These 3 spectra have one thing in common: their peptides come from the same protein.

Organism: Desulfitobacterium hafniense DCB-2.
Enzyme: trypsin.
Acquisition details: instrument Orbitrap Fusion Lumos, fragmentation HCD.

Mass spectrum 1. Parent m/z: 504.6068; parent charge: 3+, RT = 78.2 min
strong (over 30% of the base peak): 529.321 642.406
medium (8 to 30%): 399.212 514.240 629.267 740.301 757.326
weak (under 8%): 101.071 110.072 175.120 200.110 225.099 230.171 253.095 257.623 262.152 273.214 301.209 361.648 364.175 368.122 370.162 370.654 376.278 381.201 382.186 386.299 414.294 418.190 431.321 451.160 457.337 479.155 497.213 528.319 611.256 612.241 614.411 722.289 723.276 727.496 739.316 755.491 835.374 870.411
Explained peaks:
* 175.120 = y1 +R
* 262.152 = y2 +S
* 399.212 = y3 +H
* 200.110 = y3 2+
* 514.240 = y4 +D
* 257.623 = y4 2+
* 629.267 = y5 +D
* 757.326 = y6 +Q
* 870.411 = y7 +L
* 301.209 = b1 +(tmt)-A
* 414.294 = b2 +L
* 529.321 = b3 +D
* 642.406 = b4 +L
* 755.491 = b5 +L
* 381.201 = y3-H2O
* 382.186 = y3-NH3
* 497.213 = y4-NH3
* 611.256 = y5-H2O
* 612.241 = y5-NH3
* 739.316 = y6-H2O
* 740.301 = y6-NH3
* 370.162 = y6-H2O 2+
* 370.654 = y6-NH3 2+
* 273.214 = a1
* 386.299 = a2
* 614.411 = a4
* 727.496 = a5
* 225.099 = int HS
* 253.095 = int DH
* 368.122 = int DDH
* 101.071 = immonium Q
* 110.072 = immonium H
* 230.171 = intact tag
Hits:
* (tmt)-ALDLLQDDHSR (prob. 99%)

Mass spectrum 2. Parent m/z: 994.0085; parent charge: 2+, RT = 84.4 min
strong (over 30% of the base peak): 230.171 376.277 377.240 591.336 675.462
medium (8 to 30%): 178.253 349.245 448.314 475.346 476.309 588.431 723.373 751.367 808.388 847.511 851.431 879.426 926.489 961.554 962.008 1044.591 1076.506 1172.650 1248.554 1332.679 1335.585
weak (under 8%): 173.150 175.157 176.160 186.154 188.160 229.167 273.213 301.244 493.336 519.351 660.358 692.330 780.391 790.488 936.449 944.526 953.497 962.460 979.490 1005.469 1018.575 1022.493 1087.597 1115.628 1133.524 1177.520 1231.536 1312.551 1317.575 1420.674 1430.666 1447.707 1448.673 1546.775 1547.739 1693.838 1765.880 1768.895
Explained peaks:
* 376.277 = y1 +K(tmt)
* 475.346 = y2 +V
* 588.431 = y3 +L
* 675.462 = y4 +S
* 790.488 = y5 +D
* 847.511 = y6 +G
* 961.554 = y7 +N
* 377.240 = b1 +(tmt)-F
* 476.309 = b2 +V
* 591.336 = b3 +D
* 751.367 = b4 +C(cam)
* 808.388 = b5 +G
* 879.426 = b6 +A
* 1312.551 = b10
* 944.526 = y7-NH3
* 1044.591 = y8-CH4SO
* 1115.628 = y9-CH4SO
* 1172.650 = y10-CH4SO
* 1332.679 = y11-CH4SO
* 1447.707 = y12-CH4SO
* 1546.775 = y13-CH4SO
* 962.460 = b7-CH4SO
* 1076.506 = b8-CH4SO
* 1133.524 = b9-CH4SO
* 1248.554 = b10-CH4SO
* 1335.585 = b11-CH4SO
* 1448.673 = b12-CH4SO
* 1547.739 = b13-CH4SO
* 349.245 = a1
* 448.314 = a2
* 723.373 = a4
* 780.391 = a5
* 851.431 = a6
* 962.008 = prec-CH4SO 2+
* 230.171 = intact tag
Hits:
* (tmt)-FVDC(cam)GAM(ox)NGDSLVK(tmt) (prob. 99%)

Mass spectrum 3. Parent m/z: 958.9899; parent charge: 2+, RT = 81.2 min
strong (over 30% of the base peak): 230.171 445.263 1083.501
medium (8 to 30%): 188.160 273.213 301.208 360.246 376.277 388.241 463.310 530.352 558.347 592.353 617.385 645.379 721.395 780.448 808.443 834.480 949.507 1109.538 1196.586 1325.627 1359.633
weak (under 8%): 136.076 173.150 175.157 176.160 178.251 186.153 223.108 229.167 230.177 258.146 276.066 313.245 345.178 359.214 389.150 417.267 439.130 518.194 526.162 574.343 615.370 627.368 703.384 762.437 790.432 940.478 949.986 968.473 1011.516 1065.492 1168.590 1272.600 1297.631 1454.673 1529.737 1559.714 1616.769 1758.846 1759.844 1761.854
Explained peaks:
* 376.277 = y1 +K(tmt)
* 463.310 = y2 +S
* 592.353 = y3 +E
* 721.395 = y4 +E
* 834.480 = y5 +L
* 949.507 = y6 +D
* 1109.538 = y7 +C(cam)
* 1272.600 = y8 +Y
* 1359.633 = y9 +S
* 1529.737 = y11 +GL
* 1616.769 = y12 +S
* 301.208 = b1 +(tmt)-A
* 388.241 = b2 +S
* 445.263 = b3 +G
* 558.347 = b4 +L
* 645.379 = b5 +S
* 808.443 = b6 +Y
* 968.473 = b7 +C(cam)
* 1083.501 = b8 +D
* 1196.586 = b9 +L
* 1325.627 = b10 +E
* 1454.673 = b11 +E
* 574.343 = y3-H2O
* 703.384 = y4-H2O
* 627.368 = b5-H2O
* 790.432 = b6-H2O
* 1065.492 = b8-H2O
* 273.213 = a1
* 360.246 = a2
* 417.267 = a3
* 530.352 = a4
* 617.385 = a5
* 780.448 = a6
* 940.478 = a7
* 1168.590 = a9
* 1297.631 = a10
* 949.986 = prec-H2O 2+
* 258.146 = int SGL
* 276.066 = int C(cam)D
* 345.178 = int SGLS
* 389.150 = int C(cam)DL
* 439.130 = int YC(cam)D
* 518.194 = int C(cam)DLE
* 526.162 = int SYC(cam)D
* 136.076 = immonium Y
* 230.171 = intact tag
Hits:
* (tmt)-ASGLSYC(cam)DLEESK(tmt) (prob. 99%)

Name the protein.
Methyltransferase FkbM family (Dhaf_4179, B8FTU5).

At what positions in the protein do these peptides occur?
ALDLLQDDHSR (159-169), FVDCGAMNGDSLVK (210-223), ASGLSYCDLEESK (281-293).

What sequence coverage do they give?
38 of 397 residues covered (10%).